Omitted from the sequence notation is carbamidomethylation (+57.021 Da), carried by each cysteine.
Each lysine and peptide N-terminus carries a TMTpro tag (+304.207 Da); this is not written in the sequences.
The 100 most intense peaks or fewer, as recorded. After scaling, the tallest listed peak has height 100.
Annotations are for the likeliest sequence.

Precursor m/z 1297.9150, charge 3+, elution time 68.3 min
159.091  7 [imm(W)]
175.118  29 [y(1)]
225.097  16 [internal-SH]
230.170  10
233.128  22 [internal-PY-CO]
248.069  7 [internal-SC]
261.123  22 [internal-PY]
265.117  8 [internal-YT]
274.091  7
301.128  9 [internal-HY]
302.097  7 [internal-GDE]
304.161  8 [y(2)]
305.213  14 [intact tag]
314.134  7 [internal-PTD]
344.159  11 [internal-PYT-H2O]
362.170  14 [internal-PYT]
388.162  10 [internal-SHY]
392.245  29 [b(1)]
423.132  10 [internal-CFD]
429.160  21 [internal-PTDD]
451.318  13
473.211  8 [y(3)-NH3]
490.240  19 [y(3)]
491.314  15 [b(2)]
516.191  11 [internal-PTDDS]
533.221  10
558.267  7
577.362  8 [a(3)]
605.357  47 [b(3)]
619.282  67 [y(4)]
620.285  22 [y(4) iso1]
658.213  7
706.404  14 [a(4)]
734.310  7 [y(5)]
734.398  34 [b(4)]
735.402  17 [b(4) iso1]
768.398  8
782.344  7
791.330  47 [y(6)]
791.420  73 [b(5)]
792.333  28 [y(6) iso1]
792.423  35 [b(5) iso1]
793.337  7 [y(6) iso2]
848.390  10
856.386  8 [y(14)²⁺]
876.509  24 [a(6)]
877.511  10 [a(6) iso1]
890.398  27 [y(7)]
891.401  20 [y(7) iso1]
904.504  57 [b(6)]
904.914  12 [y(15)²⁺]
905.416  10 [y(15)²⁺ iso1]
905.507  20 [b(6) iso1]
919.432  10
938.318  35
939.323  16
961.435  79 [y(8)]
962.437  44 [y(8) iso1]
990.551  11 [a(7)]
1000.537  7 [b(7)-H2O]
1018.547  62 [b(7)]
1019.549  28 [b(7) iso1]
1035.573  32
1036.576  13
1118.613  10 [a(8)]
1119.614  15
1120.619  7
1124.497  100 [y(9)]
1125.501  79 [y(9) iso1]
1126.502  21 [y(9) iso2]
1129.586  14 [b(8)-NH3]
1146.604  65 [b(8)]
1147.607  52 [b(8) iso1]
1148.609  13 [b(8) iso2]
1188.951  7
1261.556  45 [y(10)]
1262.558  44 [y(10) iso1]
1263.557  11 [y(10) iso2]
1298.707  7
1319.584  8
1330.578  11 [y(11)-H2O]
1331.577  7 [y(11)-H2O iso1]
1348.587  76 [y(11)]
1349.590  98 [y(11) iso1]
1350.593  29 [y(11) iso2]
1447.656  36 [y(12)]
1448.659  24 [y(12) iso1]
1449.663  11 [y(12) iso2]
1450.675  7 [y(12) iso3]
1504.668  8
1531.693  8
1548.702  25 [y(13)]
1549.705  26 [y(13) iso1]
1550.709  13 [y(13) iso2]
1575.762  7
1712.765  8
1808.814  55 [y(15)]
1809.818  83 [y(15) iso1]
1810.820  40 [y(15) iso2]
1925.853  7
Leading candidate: SVNEGLNQPTDDSCFDPYTVSHYAVGDEWER
P(correct): 0.99
Other candidates: none in contention
Formula: C162[13C]7H244N42[15N]2O60S; Calculated monoisotopic mass: 3890.7291 Da; Error: -1.5 ppm; Intensity explained: 89%; Backbone bonds with an ion: 23 of 30; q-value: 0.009; Protein match: Fibronectin (FN1, P02751); Taxon: Homo sapiens; Precursor neutral mass: 3890.723 Da; Specificity: one end was not made by the enzyme; Residues the ladder does not order: P9-D16

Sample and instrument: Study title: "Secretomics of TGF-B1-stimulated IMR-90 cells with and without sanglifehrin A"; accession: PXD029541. The sample was prepared from Homo sapiens. Sample conditions: strain: IMR-90; material: lung fibroblast culture supernatant (secretome); method: TMT multiplexed, Orbitrap Fusion Lumos; extract: tryptic peptides. Cleaved with trypsin.